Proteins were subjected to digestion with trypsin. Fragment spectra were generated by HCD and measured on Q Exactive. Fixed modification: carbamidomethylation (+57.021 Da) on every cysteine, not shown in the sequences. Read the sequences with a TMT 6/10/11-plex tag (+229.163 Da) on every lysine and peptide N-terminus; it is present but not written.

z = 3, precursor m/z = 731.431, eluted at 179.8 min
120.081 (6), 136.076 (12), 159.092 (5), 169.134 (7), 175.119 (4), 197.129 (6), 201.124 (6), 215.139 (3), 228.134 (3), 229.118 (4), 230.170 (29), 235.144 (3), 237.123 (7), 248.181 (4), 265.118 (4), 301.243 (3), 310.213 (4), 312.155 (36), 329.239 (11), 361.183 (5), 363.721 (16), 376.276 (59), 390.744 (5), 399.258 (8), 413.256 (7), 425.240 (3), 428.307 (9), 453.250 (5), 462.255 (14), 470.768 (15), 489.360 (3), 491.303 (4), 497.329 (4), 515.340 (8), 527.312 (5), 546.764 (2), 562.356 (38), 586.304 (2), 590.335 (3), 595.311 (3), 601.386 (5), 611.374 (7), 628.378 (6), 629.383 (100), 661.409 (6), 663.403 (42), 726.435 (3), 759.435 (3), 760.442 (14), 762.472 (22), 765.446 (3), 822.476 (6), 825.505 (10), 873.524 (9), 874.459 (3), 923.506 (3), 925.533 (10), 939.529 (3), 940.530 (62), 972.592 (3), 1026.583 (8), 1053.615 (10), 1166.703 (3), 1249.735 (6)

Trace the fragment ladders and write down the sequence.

From precursor m/z 731.431 and charge 3+, the neutral mass comes to 2191.271 Da.

y series, C-terminal residue first, counted from water plus a proton (19.018):
y1 376.276: +357.258 = K(+229.16)
y2 562.356: +186.080 = W
y3 663.403: +101.047 = T
y4 762.472: +99.069 = V
y5 925.533: +163.061 = Y
y6 1026.583: +101.050 = T
Gap from the last y ion to MH+: 1165.70 = a gap, left open

b-ion ladder, read starting at the N-terminus, from a single proton (1.007):
b1 329.239: +328.232 = V with the terminal +229.16
b2 428.307: +99.068 = V
b3 515.340: +87.033 = S
b4 629.383: +114.043 = N
b5 726.435: +97.052 = P
b6 825.505: +99.070 = V
b7 940.530: +115.025 = D
b8 1053.615: +113.085 = L/I
b9 1166.703: +113.088 = L/I

VVSNPVDILTYVTWK is the matched peptide, and its calculated mass is 2191.266 Da. Caveat: nothing in these steps tells L from I.

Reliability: confident, 99%
Fragment assignments:
- 376.276: y1+ +K
- 562.356: y2+ +W
- 663.403: y3+ +T
- 762.472: y4+ +V
- 925.533: y5+ +Y
- 1026.583: y6+ +T
- 329.239: b1+ +V
- 428.307: b2+ +V
- 515.340: b3+ +S
- 629.383: b4+ +N
- 726.435: b5+ +P
- 825.505: b6+ +V
- 940.530: b7+ +D
- 1053.615: b8+ +I
- 1166.703: b9+ +L
- 497.329: b3-H2O+
- 611.374: b4-H2O+
- 923.506: b7-NH3+
- 1249.735: b10-H2O+
- 301.243: a1+
- 601.386: a4+
- 169.134: PV-CO internal
- 197.129: PV internal
- 201.124: VT internal
- 215.139: LT internal
- 229.118: DI internal
- 237.123: TY-CO internal
- 265.118: TY internal
- 312.155: PVD internal
- 425.240: PVDI internal
- 136.076: imm(Y)
- 159.092: imm(W)
- 230.170: tag ion